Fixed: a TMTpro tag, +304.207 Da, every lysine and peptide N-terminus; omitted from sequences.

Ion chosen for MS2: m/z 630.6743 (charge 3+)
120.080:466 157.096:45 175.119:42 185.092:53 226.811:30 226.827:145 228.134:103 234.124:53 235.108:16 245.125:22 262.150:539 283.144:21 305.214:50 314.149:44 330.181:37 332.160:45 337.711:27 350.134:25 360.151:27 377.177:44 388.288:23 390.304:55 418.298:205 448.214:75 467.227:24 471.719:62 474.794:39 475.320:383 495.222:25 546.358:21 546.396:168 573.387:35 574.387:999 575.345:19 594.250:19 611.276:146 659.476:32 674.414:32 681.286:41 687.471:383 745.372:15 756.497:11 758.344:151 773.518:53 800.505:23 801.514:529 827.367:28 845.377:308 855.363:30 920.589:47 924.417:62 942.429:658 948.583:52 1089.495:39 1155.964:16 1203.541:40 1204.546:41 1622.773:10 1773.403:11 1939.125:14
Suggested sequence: IGVINFPSFYADSR, confident
Error: +0.1 ppm; Matched intensity: 91%; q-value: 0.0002; From protein: Tail-specific protease (prc, Q6MP94); Protein positions: 353-366; Taxon: Bdellovibrio bacteriovorus; Residues whose order the peaks leave open: none
Peak annotations:
574.387	b(3)
942.429	y(8)
262.150	y(2)
801.514	b(5)
120.080	imm. F
475.320	b(2)
687.471	b(4)
845.377	y(7)
418.298	b(1)
546.396	a(3)
758.344	y(6)
611.276	y(5)
228.134	int IN
448.214	y(4)
471.719	y(8)++
924.417	y(8)-H2O
390.304	a(1)
185.092	int PS
773.518	a(5)
948.583	b(6)
305.214	tag ion
920.589	a(6)
332.160	int FPS
157.096	int GV
377.177	y(3)
314.149	int FPS-H2O
175.119	y(1)
681.286	int PSFYAD
1204.546	y(10) M+1
1203.541	y(10)
1089.495	y(9)
659.476	a(4)
827.367	y(7)-H2O
360.151	y(3)-NH3
495.222	int PSFY
350.134	int YAD
245.125	y(2)-NH3
594.250	y(5)-NH3
235.108	int SF

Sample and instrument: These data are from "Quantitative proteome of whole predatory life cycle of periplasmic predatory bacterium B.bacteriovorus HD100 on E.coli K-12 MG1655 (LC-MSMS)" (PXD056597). This sample is of Bdellovibrio bacteriovorus HD100 origin. Experimental condition: strain: HD100 and K-12 MG1655; material: cell pellet; genotype: wild type; medium: Ca/HEPES buffer. Proteolysis: trypsin. Acquisition was done on Orbitrap Fusion Lumos.